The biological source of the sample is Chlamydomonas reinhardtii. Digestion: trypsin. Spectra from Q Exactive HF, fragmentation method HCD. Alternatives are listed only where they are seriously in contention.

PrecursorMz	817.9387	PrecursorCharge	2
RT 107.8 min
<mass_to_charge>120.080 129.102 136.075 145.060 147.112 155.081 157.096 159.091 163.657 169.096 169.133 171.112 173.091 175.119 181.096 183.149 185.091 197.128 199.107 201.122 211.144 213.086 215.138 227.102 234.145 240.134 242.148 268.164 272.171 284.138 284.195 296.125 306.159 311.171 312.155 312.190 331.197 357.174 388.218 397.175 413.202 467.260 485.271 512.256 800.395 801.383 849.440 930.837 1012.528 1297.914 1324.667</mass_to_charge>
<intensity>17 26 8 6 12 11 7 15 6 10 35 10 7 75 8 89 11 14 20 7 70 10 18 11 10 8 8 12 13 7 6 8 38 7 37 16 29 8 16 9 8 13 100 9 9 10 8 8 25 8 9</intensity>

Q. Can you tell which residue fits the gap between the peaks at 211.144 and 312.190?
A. Gap of 101.046 observed, consistent with residue mass 101.048 for threonine (T).

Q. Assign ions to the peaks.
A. 147.112 -> y1+ +K, 234.145 -> y2+ +S, 331.197 -> y3+ +P, 388.218 -> y4+ +G, 485.271 -> y5+ +P, 1012.528 -> y10+, 211.144 -> b2+ +PL, 312.190 -> b3+ +T, 849.440 -> b8+, 129.102 -> y1-H2O+, 467.260 -> y5-H2O+, 183.149 -> a2+, 284.195 -> a3+, 155.081 -> int(PG), 157.096 -> int(PS-CO), 169.133 -> int(PV-CO), 171.112 -> int(TP-CO), 181.096 -> int(TP-H2O), 185.091 -> int(PS), 197.128 -> int(PV), 199.107 -> int(TP), 213.086 -> int(DP), 215.138 -> int(LT), 227.102 -> int(PE), 268.164 -> int(LPG), 312.155 -> int(PVD), 413.202 -> int(TPVD)

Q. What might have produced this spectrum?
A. PLTPVDPESTLPGPSK (confidence 0.99)